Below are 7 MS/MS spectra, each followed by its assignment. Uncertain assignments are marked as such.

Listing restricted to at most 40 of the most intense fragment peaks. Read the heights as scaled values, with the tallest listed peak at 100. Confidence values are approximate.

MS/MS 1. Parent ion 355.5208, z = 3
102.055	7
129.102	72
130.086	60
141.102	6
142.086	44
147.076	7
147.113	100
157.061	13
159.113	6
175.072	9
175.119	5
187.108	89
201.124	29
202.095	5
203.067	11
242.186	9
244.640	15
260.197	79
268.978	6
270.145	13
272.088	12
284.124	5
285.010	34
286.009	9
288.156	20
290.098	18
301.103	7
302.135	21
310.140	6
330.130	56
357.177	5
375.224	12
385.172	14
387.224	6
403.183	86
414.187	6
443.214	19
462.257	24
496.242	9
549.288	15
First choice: TK(+58.01)DLSSDIK 0.70
Annotation: 147.11 (y(1) +K); 260.20 (y(2) +I); 375.22 (y(3) +D); 462.26 (y(4) +S); 549.29 (y(5) +S); 288.16 (b(2) +TK(+58.01)); 403.18 (b(3) +D); 202.10 (b(3)(2+)); 129.10 (y(1)-18); 130.09 (y(1)-17); 242.19 (y(2)-18); 270.15 (b(2)-18); 385.17 (b(3)-18); 147.08 (int(SS-28)); 157.06 (int(SS-18)); 175.07 (int(SS)); 201.12 (int(LS)); 203.07 (int(SD)); 272.09 (int(SSD-18)); 290.10 (int(SSD)); 302.14 (int(K(+58.01)D))

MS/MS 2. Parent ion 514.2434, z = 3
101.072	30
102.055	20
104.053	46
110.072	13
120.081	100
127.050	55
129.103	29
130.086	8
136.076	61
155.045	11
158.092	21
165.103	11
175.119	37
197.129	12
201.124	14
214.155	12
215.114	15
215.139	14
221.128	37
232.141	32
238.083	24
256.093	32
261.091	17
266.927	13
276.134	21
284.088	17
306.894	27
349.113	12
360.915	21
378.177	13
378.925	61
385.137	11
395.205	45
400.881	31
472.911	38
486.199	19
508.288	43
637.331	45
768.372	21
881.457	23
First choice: N(-17.03)GETFQLMELYGR 0.70
Annotation: 175.12 (y(1) +R); 232.14 (y(2) +G); 395.21 (y(3) +Y); 508.29 (y(4) +L); 637.33 (y(5) +E); 768.37 (y(6) +M); 881.46 (y(7) +L); 155.05 (b(2) +N(-17.03)G); 284.09 (b(3) +E); 385.14 (b(4) +T); 158.09 (y(1)-17); 215.11 (y(2)-17); 378.18 (y(3)-17); 127.05 (a(2)); 256.09 (a(3)); 261.09 (int(ME)); 276.13 (int(FQ)); 101.07 (immonium Q); 102.06 (immonium E); 104.05 (immonium M); 120.08 (immonium F); 136.08 (immonium Y)

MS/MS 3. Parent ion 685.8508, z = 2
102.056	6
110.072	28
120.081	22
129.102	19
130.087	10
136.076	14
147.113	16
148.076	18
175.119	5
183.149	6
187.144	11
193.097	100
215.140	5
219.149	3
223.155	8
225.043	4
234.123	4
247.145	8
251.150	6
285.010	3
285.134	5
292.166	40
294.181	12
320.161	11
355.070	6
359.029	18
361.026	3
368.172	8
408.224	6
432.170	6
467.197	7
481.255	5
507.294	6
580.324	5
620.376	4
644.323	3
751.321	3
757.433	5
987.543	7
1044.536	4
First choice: (+57.02)-YVM(+15.99)FHLVNFK 0.75
Annotation: 147.11 (y(1) +K); 294.18 (y(2) +F); 408.22 (y(3) +N); 507.29 (y(4) +V); 620.38 (y(5) +L); 757.43 (y(6) +H); 320.16 (b(2) +(+57.02)-YV); 467.20 (b(3) +M(+15.99)); 751.32 (b(5) +FH); 129.10 (y(1)-18); 130.09 (y(1)-17); 987.54 (y(8)-64); 193.10 (a(1)); 292.17 (a(2)); 223.16 (int(HL-28)); 251.15 (int(HL)); 285.13 (int(FH)); 432.17 (int(M(+15.99)FH)); 110.07 (immonium H); 120.08 (immonium F); 136.08 (immonium Y)

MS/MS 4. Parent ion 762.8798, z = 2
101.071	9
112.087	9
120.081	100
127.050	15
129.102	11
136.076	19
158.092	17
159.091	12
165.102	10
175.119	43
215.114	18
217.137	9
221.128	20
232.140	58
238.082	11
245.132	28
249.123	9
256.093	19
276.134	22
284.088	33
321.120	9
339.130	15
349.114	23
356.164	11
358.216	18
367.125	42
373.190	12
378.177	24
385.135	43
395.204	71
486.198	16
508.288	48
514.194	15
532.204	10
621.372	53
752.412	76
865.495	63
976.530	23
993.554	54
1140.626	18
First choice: N(-17.03)GETFQLMLLYGR 0.70
Annotation: 175.12 (y(1) +R); 232.14 (y(2) +G); 395.20 (y(3) +Y); 508.29 (y(4) +L); 621.37 (y(5) +L); 752.41 (y(6) +M); 865.50 (y(7) +L); 993.55 (y(8) +Q); 1140.63 (y(9) +F); 284.09 (b(3) +N(-17.03)GE); 385.14 (b(4) +T); 532.20 (b(5) +F); 158.09 (y(1)-17); 215.11 (y(2)-17); 378.18 (y(3)-17); 976.53 (y(8)-17); 367.13 (b(4)-18); 514.19 (b(5)-18); 127.05 (a(2)); 256.09 (a(3)); 217.14 (int(LM-28)); 221.13 (int(TF-28)); 245.13 (int(LM)); 249.12 (int(TF)); 276.13 (int(FQ)); 358.22 (int(LML)); 373.19 (int(QLM)); 101.07 (immonium Q); 112.09 (immonium R-17); 120.08 (immonium F); 136.08 (immonium Y)

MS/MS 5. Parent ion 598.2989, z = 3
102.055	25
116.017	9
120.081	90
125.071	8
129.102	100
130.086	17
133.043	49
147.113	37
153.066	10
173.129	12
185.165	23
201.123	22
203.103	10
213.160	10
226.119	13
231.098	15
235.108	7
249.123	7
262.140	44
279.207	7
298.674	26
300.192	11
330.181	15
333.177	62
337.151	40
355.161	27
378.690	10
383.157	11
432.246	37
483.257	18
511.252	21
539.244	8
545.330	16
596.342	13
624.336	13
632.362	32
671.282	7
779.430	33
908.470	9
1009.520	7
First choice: IKEN(-17.03)GVC(+57.02)TEFSLVADK 0.70
Annotation: 147.11 (y(1) +K); 262.14 (y(2) +D); 333.18 (y(3) +A); 432.25 (y(4) +V); 545.33 (y(5) +L); 632.36 (y(6) +S); 779.43 (y(7) +F); 908.47 (y(8) +E); 1009.52 (y(9) +T); 624.34 (b(6)); 129.10 (y(1)-18); 130.09 (y(1)-17); 596.34 (a(6)); 173.13 (int(SL-28)); 185.17 (int(LV-28)); 201.12 (int(SL)); 203.10 (int(TE-28)); 213.16 (int(LV)); 231.10 (int(TE)); 235.11 (int(FS)); 300.19 (int(SLV)); 337.15 (int(KEN(-17.03)-18)); 355.16 (int(KEN(-17.03))); 383.16 (int(EN(-17.03)GV)); 102.06 (immonium E); 120.08 (immonium F); 133.04 (immonium C(cam))

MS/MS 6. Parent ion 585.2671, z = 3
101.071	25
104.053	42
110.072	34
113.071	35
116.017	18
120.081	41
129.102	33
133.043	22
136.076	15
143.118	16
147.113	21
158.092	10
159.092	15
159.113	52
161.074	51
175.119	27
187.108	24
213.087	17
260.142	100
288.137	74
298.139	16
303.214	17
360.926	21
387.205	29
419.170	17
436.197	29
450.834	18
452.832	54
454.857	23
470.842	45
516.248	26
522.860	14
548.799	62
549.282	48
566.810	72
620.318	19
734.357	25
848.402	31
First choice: (+57.02)-MVVEC(+57.02)VMNNAIC(+57.02)TR 0.70
Annotation: 175.12 (y(1) +R); 436.20 (y(3) +C(+57.02)T); 549.28 (y(4) +I); 620.32 (y(5) +A); 734.36 (y(6) +N); 848.40 (y(7) +N); 288.14 (b(2) +(+57.02)-MV); 387.21 (b(3) +V); 516.25 (b(4) +E); 158.09 (y(1)-17); 419.17 (y(3)-17); 161.07 (a(1)); 260.14 (a(2)); 104.05 (immonium M); 133.04 (immonium C(cam))

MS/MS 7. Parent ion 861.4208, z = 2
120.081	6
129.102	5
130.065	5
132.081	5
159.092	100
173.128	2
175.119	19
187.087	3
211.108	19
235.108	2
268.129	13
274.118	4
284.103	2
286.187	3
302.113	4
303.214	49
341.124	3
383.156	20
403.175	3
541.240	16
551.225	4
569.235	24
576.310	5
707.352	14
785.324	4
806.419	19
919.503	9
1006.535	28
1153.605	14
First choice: LN(-17.03)GDWFSIVMASDKR 0.75
Annotation: 175.12 (y(1) +R); 303.21 (y(2) +K); 576.31 (y(5) +ASD); 707.35 (y(6) +M); 806.42 (y(7) +V); 919.50 (y(8) +I); 1006.54 (y(9) +S); 1153.61 (y(10) +F); 211.11 (b(2) +LN(-17.03)); 268.13 (b(3) +G); 383.16 (b(4) +D); 569.24 (b(5) +W); 286.19 (y(2)-17); 551.23 (b(5)-18); 785.32 (b(7)-18); 541.24 (a(5)); 235.11 (int(FS)); 274.12 (int(DW-28)); 302.11 (int(DW)); 120.08 (immonium F); 159.09 (immonium W)

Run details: The sample comes from Rattus norvegicus. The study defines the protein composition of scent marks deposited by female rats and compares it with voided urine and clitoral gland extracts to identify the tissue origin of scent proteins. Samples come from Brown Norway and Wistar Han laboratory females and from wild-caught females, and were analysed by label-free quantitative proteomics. Enzymatic digestion was performed using trypsin.